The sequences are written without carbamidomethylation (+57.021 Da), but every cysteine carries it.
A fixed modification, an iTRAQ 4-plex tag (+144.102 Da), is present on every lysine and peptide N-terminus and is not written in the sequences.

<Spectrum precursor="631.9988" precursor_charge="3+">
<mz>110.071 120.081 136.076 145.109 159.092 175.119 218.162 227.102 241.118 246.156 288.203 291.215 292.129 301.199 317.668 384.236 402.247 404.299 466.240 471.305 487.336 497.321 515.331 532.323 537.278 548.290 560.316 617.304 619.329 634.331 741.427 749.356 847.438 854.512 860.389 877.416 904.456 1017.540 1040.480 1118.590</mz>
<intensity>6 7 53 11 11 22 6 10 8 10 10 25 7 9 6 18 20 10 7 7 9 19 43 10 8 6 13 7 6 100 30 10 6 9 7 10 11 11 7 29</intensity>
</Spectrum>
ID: GVTLPELYQDPAYQR
How sure: near certain, 99%
Lower-ranked matches: none in contention
Precursor error: -0.4 ppm; Explained intensity: 69%; Cleavages seen: 11 of 14; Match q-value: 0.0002; From protein: Carnitine O-palmitoyltransferase 2, mitochondrial (Cpt2, P52825); Protein's organism: Mus musculus; Stretches of unproven order: G1-V2, P5-E6, Y13-Q14
Annotated peaks: imm Y 136.076; whole tag 145.109; y1+ 175.119; internal PE 227.102; internal YQ 292.129; b2+ 301.199; y5++ 317.668; b3-H2O+ 384.236; b3+ 402.247; y3+ 466.240; a4+ 487.336; b4-H2O+ 497.321; b4+ 515.331; y4+ 537.278; y5-NH3+ 617.304; y5+ 634.331; b6+ 741.427; y6+ 749.356; b7+ 854.512; y7-NH3+ 860.389; y7+ 877.416; y8+ 1040.480

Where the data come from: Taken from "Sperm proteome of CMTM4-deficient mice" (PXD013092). Species: Mus musculus. Sample conditions: material: sperm; itraq mix: Cmtm4 knockout and wild type. Peptides were generated by digestion with trypsin. Run on Q Exactive.